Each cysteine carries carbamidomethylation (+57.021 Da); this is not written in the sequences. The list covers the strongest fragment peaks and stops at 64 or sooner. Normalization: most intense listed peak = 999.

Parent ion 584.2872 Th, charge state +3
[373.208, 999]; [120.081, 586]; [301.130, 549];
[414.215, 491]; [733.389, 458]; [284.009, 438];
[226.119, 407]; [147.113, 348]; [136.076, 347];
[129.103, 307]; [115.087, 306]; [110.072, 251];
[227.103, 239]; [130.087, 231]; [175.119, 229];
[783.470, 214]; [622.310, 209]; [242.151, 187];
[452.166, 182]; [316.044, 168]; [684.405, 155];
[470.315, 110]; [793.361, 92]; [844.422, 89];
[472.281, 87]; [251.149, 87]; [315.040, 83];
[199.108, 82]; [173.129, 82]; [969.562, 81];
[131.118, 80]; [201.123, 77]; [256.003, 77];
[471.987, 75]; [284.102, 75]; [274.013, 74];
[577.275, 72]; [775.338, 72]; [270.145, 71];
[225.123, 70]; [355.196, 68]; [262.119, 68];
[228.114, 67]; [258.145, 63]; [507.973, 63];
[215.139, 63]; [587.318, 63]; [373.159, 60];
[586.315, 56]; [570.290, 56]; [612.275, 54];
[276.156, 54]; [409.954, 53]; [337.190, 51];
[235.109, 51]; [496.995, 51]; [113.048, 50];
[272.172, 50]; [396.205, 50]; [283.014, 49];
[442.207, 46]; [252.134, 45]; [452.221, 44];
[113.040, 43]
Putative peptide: YHLYSEPQFNVPEK (firm)
Molecular formula: C82H115N19O24 | Explained intensity: 61% | Stretches of unproven order: Y1-H2, S5-E6, P7-Q8
Assigned peaks:
147.113	y1+
276.156	y2+
373.208	y3+
472.281	y4+
586.315	y5+
733.389	y6+
301.130	b2+
414.215	b3+
577.275	b4+
793.361	b6+
129.103	y1-H2O+
130.087	y1-NH3+
258.145	y2-H2O+
355.196	y3-H2O+
844.422	y7-NH3+
396.205	b3-H2O+
775.338	b6-H2O+
199.108	EP-CO internal
226.119	PQ internal
227.103	EP internal
251.149	HL internal
262.119	FN internal
110.072	Imm-H
120.081	Imm-F
136.076	Imm-Y

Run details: Taxonomy: Homo sapiens. Peptides were produced with trypsin as the protease. MS2 fragmentation method: HCD.